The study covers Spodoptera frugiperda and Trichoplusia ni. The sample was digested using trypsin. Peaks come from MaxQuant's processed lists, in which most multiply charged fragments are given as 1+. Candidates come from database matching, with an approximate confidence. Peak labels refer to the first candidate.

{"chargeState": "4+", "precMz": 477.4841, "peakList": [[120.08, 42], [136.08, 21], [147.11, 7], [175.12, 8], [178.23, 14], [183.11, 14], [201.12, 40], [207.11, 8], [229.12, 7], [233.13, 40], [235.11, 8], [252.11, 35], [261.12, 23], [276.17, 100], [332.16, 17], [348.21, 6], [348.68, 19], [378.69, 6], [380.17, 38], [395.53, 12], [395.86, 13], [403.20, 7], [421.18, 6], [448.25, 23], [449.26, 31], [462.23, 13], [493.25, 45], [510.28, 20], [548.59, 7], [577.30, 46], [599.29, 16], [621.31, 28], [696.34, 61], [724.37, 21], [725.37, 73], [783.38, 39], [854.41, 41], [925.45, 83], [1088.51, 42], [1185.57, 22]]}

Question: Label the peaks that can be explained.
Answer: 136.08: Y immonium | 175.12: y1 | 207.11: int(YA-CO) | 233.13: int(PY-CO) | 235.11: int(YA) | 252.11: b2 | 261.12: int(PY) | 276.17: y2 | 332.16: int(PYA) | 348.68: y6(2+) | 380.17: b3 | 395.86: y11(3+) | 403.20: int(PYAA) | 421.18: int(PHAD) | 462.23: y4 | 493.25: b4 | 599.29: y5 | 621.31: b5 | 696.34: y6 | 783.38: y7 | 854.41: y8 | 925.45: y9 | 1088.51: y10 | 1185.57: y11

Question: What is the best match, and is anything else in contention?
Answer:
1) NHQLQTPYAASPHADTR [secure]

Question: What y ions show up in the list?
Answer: y1, y2, y4, y5, y6, y7, y8, y9, y10 and y11.

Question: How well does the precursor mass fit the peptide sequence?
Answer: The error is -0.5 ppm, given a calculated m/z of 477.4843.

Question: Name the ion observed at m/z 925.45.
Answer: The ion at m/z 925.45 is y9, corresponding to the last 9 residues (AASPHADTR), charge 1+.